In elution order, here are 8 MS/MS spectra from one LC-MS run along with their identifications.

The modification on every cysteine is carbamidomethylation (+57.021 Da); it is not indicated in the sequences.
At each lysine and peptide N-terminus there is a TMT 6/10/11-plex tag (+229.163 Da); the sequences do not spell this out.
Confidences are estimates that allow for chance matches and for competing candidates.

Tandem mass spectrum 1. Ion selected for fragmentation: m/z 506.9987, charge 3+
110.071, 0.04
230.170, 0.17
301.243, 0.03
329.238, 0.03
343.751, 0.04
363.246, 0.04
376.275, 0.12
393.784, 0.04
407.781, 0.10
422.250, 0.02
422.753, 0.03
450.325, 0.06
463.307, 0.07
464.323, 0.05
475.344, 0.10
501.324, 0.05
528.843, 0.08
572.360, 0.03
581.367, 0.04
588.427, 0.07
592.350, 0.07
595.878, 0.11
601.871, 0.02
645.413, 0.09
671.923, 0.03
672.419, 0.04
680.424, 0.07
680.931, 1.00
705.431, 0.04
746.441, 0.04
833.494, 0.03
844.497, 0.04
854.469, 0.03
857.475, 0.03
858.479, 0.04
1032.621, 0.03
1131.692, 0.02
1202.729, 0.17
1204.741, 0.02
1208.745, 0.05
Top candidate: VKQIESK - very high, 98%
Precursor error: -0.5 ppm
Share of listed intensity explained: 32%
Protein match: Thioredoxin domain-containing protein (A0ABI7Y6D0)
Order not fixed by the main ion series: none
Assigned peaks:
110.071, 0.04 ?
230.170, 0.17 tag ion
301.243, 0.03 a1
329.238, 0.03 b1
343.751, 0.04 b2++
363.246, 0.04 ?
376.275, 0.12 y1
393.784, 0.04 ?
407.781, 0.10 b3++
422.250, 0.02 ?
422.753, 0.03 ?
450.325, 0.06 ?
463.307, 0.07 y2
464.323, 0.05 b4++
475.344, 0.10 ?
501.324, 0.05 p-NH3+++
528.843, 0.08 b5++
572.360, 0.03 b6++
581.367, 0.04 ?
588.427, 0.07 ?
592.350, 0.07 y3
595.878, 0.11 y6++
601.871, 0.02 ?
645.413, 0.09 ?
671.923, 0.03 ?
672.419, 0.04 ?
680.424, 0.07 ?
680.931, 1.00 ?
705.431, 0.04 y4
746.441, 0.04 ?
833.494, 0.03 y5
844.497, 0.04 ?
854.469, 0.03 ?
857.475, 0.03 ?
858.479, 0.04 ?
1032.621, 0.03 ?
1131.692, 0.02 ?
1202.729, 0.17 ?
1204.741, 0.02 ?
1208.745, 0.05 ?

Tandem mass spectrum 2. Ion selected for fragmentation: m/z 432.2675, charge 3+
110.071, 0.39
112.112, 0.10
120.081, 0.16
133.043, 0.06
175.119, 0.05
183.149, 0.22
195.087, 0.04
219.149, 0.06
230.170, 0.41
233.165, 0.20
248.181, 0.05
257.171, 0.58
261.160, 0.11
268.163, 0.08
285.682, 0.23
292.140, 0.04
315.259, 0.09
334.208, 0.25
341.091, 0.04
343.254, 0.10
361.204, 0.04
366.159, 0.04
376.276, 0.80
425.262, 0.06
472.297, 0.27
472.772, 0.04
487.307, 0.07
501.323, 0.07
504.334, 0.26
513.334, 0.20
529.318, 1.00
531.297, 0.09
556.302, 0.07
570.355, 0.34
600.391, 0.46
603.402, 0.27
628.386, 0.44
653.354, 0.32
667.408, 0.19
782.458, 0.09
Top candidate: LEGVPGHK - very high, 99%
Precursor error: -0.3 ppm
Share of listed intensity explained: 72%
Protein match: Endoglin (ENG, A0ABI8ALR9)
Order not fixed by the main ion series: none
Assigned peaks:
110.071, 0.39 H immonium
112.112, 0.10 ?
120.081, 0.16 ?
133.043, 0.06 ?
175.119, 0.05 ?
183.149, 0.22 ?
195.087, 0.04 int GH
219.149, 0.06 ?
230.170, 0.41 tag ion
233.165, 0.20 ?
248.181, 0.05 ?
257.171, 0.58 y2++
261.160, 0.11 ?
268.163, 0.08 ?
285.682, 0.23 y3++
292.140, 0.04 int PGH
315.259, 0.09 a1
334.208, 0.25 y4++
341.091, 0.04 ?
343.254, 0.10 b1
361.204, 0.04 ?
366.159, 0.04 ?
376.276, 0.80 y1
425.262, 0.06 ?
472.297, 0.27 b2
472.772, 0.04 ?
487.307, 0.07 ?
501.323, 0.07 a3
504.334, 0.26 ?
513.334, 0.20 y2
529.318, 1.00 b3
531.297, 0.09 ?
556.302, 0.07 ?
570.355, 0.34 y3
600.391, 0.46 a4
603.402, 0.27 ?
628.386, 0.44 b4
653.354, 0.32 ?
667.408, 0.19 y4
782.458, 0.09 b6

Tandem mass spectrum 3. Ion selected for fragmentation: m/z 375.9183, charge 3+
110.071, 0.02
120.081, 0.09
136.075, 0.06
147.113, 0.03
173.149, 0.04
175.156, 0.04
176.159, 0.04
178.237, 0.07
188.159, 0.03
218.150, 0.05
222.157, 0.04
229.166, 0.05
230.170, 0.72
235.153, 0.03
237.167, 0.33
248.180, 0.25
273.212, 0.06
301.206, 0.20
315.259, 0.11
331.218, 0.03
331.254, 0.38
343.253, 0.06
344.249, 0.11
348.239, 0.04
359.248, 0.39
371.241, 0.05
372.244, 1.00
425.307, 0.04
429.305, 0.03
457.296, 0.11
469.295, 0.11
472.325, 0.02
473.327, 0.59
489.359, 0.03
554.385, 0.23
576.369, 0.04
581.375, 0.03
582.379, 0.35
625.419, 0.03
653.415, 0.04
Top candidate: AAPLAPK - high, 90%
Precursor error: +0.7 ppm
Share of listed intensity explained: 70%
Protein match: SOGA coiled-coil domain-containing protein (MTCL3, A0ABI7XHH6)
Order not fixed by the main ion series: P6-K7
Assigned peaks:
110.071, 0.02 ?
120.081, 0.09 ?
136.075, 0.06 ?
147.113, 0.03 ?
173.149, 0.04 ?
175.156, 0.04 ?
176.159, 0.04 ?
178.237, 0.07 ?
188.159, 0.03 ?
218.150, 0.05 ?
222.157, 0.04 ?
229.166, 0.05 ?
230.170, 0.72 tag ion
235.153, 0.03 ?
237.167, 0.33 y2++
248.180, 0.25 ?
273.212, 0.06 a1
301.206, 0.20 b1
315.259, 0.11 ?
331.218, 0.03 ?
331.254, 0.38 ?
343.253, 0.06 ?
344.249, 0.11 a2
348.239, 0.04 ?
359.248, 0.39 y1-NH3
371.241, 0.05 ?
372.244, 1.00 b2
425.307, 0.04 ?
429.305, 0.03 ?
457.296, 0.11 ?
469.295, 0.11 b3
472.325, 0.02 ?
473.327, 0.59 y2
489.359, 0.03 ?
554.385, 0.23 a4
576.369, 0.04 ?
581.375, 0.03 ?
582.379, 0.35 b4
625.419, 0.03 a5
653.415, 0.04 b5

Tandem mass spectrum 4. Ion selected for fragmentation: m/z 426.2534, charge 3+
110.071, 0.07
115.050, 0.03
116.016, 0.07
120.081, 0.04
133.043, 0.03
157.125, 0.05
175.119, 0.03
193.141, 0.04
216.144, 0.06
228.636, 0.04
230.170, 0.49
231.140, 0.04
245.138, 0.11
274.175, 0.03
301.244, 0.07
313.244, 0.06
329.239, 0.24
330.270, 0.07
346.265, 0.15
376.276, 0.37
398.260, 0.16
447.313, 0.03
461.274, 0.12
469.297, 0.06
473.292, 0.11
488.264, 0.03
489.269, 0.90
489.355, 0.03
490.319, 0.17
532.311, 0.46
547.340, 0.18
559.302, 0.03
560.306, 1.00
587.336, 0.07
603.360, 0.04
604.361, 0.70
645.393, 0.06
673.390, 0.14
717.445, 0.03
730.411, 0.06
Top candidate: VCALGGNK - very high, 99%
Precursor error: +0.7 ppm
Share of listed intensity explained: 81%
Protein match: WD repeat domain 1 (WDR1, A0ABI7ZXA9)
Order not fixed by the main ion series: none
Assigned peaks:
110.071, 0.07 ?
115.050, 0.03 int GG
116.016, 0.07 ?
120.081, 0.04 ?
133.043, 0.03 C(cam) immonium
157.125, 0.05 ?
175.119, 0.03 ?
193.141, 0.04 ?
216.144, 0.06 ?
228.636, 0.04 ?
230.170, 0.49 tag ion
231.140, 0.04 ?
245.138, 0.11 ?
274.175, 0.03 y3++
301.244, 0.07 a1
313.244, 0.06 ?
329.239, 0.24 b1
330.270, 0.07 ?
346.265, 0.15 ?
376.276, 0.37 y1
398.260, 0.16 ?
447.313, 0.03 ?
461.274, 0.12 a2
469.297, 0.06 ?
473.292, 0.11 y2-NH3
488.264, 0.03 ?
489.269, 0.90 b2
489.355, 0.03 ?
490.319, 0.17 y2
532.311, 0.46 a3
547.340, 0.18 y3
559.302, 0.03 ?
560.306, 1.00 b3
587.336, 0.07 y4-NH3
603.360, 0.04 ?
604.361, 0.70 y4
645.393, 0.06 a4
673.390, 0.14 b4
717.445, 0.03 y5
730.411, 0.06 b5

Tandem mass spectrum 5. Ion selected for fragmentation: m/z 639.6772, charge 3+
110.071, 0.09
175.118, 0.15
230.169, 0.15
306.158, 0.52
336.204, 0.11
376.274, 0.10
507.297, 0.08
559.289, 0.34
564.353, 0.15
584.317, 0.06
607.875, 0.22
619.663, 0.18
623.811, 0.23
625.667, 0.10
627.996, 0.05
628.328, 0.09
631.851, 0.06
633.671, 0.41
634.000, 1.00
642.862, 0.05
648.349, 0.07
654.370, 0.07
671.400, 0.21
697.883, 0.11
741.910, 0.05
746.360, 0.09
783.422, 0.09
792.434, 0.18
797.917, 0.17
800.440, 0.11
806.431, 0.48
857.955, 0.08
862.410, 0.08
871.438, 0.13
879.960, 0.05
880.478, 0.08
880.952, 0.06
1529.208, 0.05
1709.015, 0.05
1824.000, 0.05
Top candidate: GRLDEVREQVAEMR - high, 90%
Precursor error: -0.2 ppm
Share of listed intensity explained: 69%
Protein match: Apolipoprotein E (NOP53, A0ABI7Y5R7)
Order not fixed by the main ion series: G1-D4, V6-R7, E8-A11
Assigned peaks:
110.071, 0.09 ?
175.118, 0.15 y1
230.169, 0.15 tag ion
306.158, 0.52 y2
336.204, 0.11 b4++
376.274, 0.10 ?
507.297, 0.08 ?
559.289, 0.34 y9++
564.353, 0.15 ?
584.317, 0.06 b8-NH3++
607.875, 0.22 ?
619.663, 0.18 ?
623.811, 0.23 y10++
625.667, 0.10 ?
627.996, 0.05 ?
628.328, 0.09 ?
631.851, 0.06 ?
633.671, 0.41 p-H2O+++
634.000, 1.00 p-NH3+++
642.862, 0.05 ?
648.349, 0.07 b9-NH3++
654.370, 0.07 b4-NH3
671.400, 0.21 b4
697.883, 0.11 b10-NH3++
741.910, 0.05 b11++
746.360, 0.09 ?
783.422, 0.09 b5-NH3
792.434, 0.18 ?
797.917, 0.17 b12-NH3++
800.440, 0.11 b5
806.431, 0.48 b12++
857.955, 0.08 ?
862.410, 0.08 y7
871.438, 0.13 ?
879.960, 0.05 ?
880.478, 0.08 ?
880.952, 0.06 ?
1529.208, 0.05 ?
1709.015, 0.05 ?
1824.000, 0.05 ?

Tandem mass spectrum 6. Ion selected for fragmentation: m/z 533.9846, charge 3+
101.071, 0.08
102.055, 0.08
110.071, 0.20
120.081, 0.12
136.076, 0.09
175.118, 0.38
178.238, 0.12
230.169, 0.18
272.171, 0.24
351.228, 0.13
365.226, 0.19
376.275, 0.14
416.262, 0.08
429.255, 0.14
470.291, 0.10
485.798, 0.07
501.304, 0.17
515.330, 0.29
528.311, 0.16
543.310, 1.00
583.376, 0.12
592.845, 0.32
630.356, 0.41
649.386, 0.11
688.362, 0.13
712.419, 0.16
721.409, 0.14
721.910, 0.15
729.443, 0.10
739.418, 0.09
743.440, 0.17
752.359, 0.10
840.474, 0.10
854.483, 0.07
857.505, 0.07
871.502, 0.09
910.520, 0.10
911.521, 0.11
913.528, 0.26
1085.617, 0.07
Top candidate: RTLEQIDVIQR - very high, 99%
Precursor error: +0.8 ppm
Share of listed intensity explained: 65%
Order not fixed by the main ion series: R1-E4
Assigned peaks:
101.071, 0.08 Q immonium
102.055, 0.08 E immonium
110.071, 0.20 ?
120.081, 0.12 ?
136.076, 0.09 ?
175.118, 0.38 y1
178.238, 0.12 ?
230.169, 0.18 tag ion
272.171, 0.24 ?
351.228, 0.13 ?
365.226, 0.19 b4++
376.275, 0.14 ?
416.262, 0.08 y3
429.255, 0.14 b5++
470.291, 0.10 b2-NH3
485.798, 0.07 b6++
501.304, 0.17 ?
515.330, 0.29 y4
528.311, 0.16 p-NH3+++
543.310, 1.00 b7++
583.376, 0.12 b3-NH3
592.845, 0.32 b8++
630.356, 0.41 y5
649.386, 0.11 b9++
688.362, 0.13 ?
712.419, 0.16 b4-NH3
721.409, 0.14 ?
721.910, 0.15 ?
729.443, 0.10 b4
739.418, 0.09 ?
743.440, 0.17 y6
752.359, 0.10 ?
840.474, 0.10 b5-NH3
854.483, 0.07 ?
857.505, 0.07 b5
871.502, 0.09 y7
910.520, 0.10 ?
911.521, 0.11 ?
913.528, 0.26 ?
1085.617, 0.07 b7

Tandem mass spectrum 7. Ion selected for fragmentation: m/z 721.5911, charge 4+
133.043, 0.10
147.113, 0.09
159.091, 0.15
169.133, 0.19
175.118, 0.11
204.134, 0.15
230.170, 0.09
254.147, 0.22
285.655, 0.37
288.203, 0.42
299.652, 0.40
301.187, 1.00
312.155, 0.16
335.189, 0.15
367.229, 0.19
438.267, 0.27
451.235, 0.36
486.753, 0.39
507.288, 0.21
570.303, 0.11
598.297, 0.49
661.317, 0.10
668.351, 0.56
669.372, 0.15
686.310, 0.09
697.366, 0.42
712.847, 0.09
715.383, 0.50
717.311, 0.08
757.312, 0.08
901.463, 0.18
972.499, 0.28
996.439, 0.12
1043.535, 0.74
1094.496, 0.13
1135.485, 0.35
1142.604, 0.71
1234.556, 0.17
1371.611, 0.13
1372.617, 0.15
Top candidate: HACVPVDFEEVHVSSNADEEDIR - high, 90%
Precursor error: +0.3 ppm
Share of listed intensity explained: 37%
Protein match: Isocitrate dehydrogenase [NAD] subunit, mitochondrial (IDH3G, A0ABI7VT04)
Order not fixed by the main ion series: P5-V11, S14-D18, E19-D21
Assigned peaks:
133.043, 0.10 C(cam) immonium
147.113, 0.09 ?
159.091, 0.15 ?
169.133, 0.19 ?
175.118, 0.11 y1
204.134, 0.15 ?
230.170, 0.09 tag ion
254.147, 0.22 ?
285.655, 0.37 ?
288.203, 0.42 y2
299.652, 0.40 b3++
301.187, 1.00 ?
312.155, 0.16 int PVD
335.189, 0.15 ?
367.229, 0.19 b1
438.267, 0.27 b2
451.235, 0.36 ?
486.753, 0.39 ?
507.288, 0.21 ?
570.303, 0.11 a3
598.297, 0.49 b3
661.317, 0.10 y5
668.351, 0.56 ?
669.372, 0.15 a4
686.310, 0.09 y12++
697.366, 0.42 b4
712.847, 0.09 ?
715.383, 0.50 ?
717.311, 0.08 int PVDFEE
757.312, 0.08 ?
901.463, 0.18 ?
972.499, 0.28 ?
996.439, 0.12 ?
1043.535, 0.74 ?
1094.496, 0.13 ?
1135.485, 0.35 y10
1142.604, 0.71 ?
1234.556, 0.17 y11
1371.611, 0.13 y12
1372.617, 0.15 y12 M+1

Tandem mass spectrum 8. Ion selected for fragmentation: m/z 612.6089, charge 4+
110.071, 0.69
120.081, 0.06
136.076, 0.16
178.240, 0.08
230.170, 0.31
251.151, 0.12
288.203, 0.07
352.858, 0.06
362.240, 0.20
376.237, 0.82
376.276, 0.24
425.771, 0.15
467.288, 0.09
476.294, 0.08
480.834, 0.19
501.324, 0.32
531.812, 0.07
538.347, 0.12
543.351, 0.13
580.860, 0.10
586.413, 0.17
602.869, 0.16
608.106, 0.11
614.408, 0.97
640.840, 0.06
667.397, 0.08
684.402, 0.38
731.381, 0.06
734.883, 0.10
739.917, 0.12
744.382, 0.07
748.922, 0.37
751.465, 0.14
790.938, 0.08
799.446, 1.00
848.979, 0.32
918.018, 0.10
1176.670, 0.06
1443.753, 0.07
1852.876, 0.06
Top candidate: TIGLHVTEYEDNLKK - very high, 99%
Precursor error: +1.0 ppm
Share of listed intensity explained: 85%
Protein match: Electron transfer flavoprotein-ubiquinone oxidoreductase (ETFDH, U5Q9M7)
Order not fixed by the main ion series: T1-G3, N12-K14
Assigned peaks:
110.071, 0.69 H immonium
120.081, 0.06 ?
136.076, 0.16 Y immonium
178.240, 0.08 ?
230.170, 0.31 tag ion
251.151, 0.12 int LH
288.203, 0.07 ?
352.858, 0.06 ?
362.240, 0.20 ?
376.237, 0.82 b5++
376.276, 0.24 y1
425.771, 0.15 b6++
467.288, 0.09 b7-H2O++
476.294, 0.08 b7++
480.834, 0.19 y4++
501.324, 0.32 b3
531.812, 0.07 b8-H2O++
538.347, 0.12 y5++
543.351, 0.13 ?
580.860, 0.10 ?
586.413, 0.17 a4
602.869, 0.16 y6++
608.106, 0.11 p-H2O++++
614.408, 0.97 b4
640.840, 0.06 ?
667.397, 0.08 ?
684.402, 0.38 y7++
731.381, 0.06 ?
734.883, 0.10 ?
739.917, 0.12 y8-H2O++
744.382, 0.07 b11++
748.922, 0.37 y8++
751.465, 0.14 b5
790.938, 0.08 y9-NH3++
799.446, 1.00 y9++
848.979, 0.32 y10++
918.018, 0.10 ?
1176.670, 0.06 ?
1443.753, 0.07 ?
1852.876, 0.06 ?

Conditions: The sample comes from Felis catus. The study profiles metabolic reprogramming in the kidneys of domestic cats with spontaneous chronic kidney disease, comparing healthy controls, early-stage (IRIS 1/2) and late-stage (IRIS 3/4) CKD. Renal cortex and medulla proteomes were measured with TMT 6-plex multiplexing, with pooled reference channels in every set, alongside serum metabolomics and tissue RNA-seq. Recorded for this sample: material: kidney medulla. Proteolysis: trypsin. Measurements were performed with Orbitrap Fusion Lumos as the instrument.